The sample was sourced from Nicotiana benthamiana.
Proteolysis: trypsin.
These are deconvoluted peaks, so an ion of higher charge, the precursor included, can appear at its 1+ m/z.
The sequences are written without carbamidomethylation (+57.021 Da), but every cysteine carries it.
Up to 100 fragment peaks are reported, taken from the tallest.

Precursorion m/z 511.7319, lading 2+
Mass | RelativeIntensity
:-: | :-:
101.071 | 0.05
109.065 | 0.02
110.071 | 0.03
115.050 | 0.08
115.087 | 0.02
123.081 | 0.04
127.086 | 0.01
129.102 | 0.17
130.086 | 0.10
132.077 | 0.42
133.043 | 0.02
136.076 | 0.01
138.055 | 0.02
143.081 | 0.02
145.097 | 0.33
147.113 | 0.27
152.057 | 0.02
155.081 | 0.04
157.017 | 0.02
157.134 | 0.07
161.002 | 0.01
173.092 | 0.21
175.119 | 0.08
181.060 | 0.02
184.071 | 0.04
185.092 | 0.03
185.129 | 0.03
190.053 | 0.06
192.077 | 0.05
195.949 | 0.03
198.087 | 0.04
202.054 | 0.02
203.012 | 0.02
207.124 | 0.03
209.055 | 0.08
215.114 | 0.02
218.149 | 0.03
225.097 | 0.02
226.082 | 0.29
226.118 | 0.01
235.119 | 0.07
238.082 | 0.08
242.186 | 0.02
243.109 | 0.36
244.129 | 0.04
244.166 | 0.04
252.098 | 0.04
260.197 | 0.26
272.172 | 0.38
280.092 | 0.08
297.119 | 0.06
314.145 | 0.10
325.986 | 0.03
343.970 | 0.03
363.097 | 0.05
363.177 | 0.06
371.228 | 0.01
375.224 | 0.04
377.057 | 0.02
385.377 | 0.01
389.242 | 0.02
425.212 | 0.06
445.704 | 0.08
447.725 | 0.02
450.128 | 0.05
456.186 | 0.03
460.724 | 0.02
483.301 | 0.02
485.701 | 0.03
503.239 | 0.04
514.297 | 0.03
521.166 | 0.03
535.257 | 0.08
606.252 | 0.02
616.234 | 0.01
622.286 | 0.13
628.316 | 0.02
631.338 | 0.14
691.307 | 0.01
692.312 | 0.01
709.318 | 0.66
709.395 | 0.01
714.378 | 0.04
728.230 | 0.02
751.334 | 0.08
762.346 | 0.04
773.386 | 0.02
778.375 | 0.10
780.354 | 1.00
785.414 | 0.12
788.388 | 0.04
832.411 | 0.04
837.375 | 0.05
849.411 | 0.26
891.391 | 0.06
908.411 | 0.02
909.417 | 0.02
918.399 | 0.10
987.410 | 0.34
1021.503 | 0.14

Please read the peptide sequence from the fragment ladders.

The 2+ precursor ion, m/z 511.7319, has neutral mass 1021.449 Da.

y fragments, read from the C-terminus, starting with one water and one proton (19.018):
y1 147.113: +128.095 = K
y2 260.197: +113.084 = L/I
y3 375.224: +115.027 = D
y4 535.257: +160.033 = C(+57.02)
y5 622.286: +87.029 = S
y6 709.318: +87.032 = S
y7 780.354: +71.036 = A
y8 908.411: +128.057 = Q
Delta mass, final y ion to intact peptide (MH+): 114.05 = N

The b ladder begins at 1.007 (a proton) and is read from the N-terminus:
b2 243.109: +242.102 = perhaps N + Q (order unknown)
b3 314.145: +71.036 = A

Peptide: NQASSCDLK | calculated mass: 1021.450 Da. Note that the steps do not separate L from I.

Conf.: 99%
Peak assignments: immonium Q at 101.071 | y1-H2O at 129.102 | y1-NH3 at 130.086 | immonium C(cam) at 133.043 | y1 at 147.113 | a2 at 215.114 | b2-H2O at 225.097 | b2-NH3 at 226.082 | y2-H2O at 242.186 | b2 at 243.109 | y2 at 260.197 | b3-NH3 at 297.119 | b3 at 314.145 | internal-SCD at 363.097 | y3 at 375.224 | y8-H2O++ at 445.704 | internal-SSCD at 450.128 | y4 at 535.257 | y5 at 622.286 | y6-H2O at 691.307 | y6 at 709.318 | y7-H2O at 762.346 | y7 at 780.354 | y8-NH3 at 891.391 | y8 at 908.411 | y8 M+1 at 909.417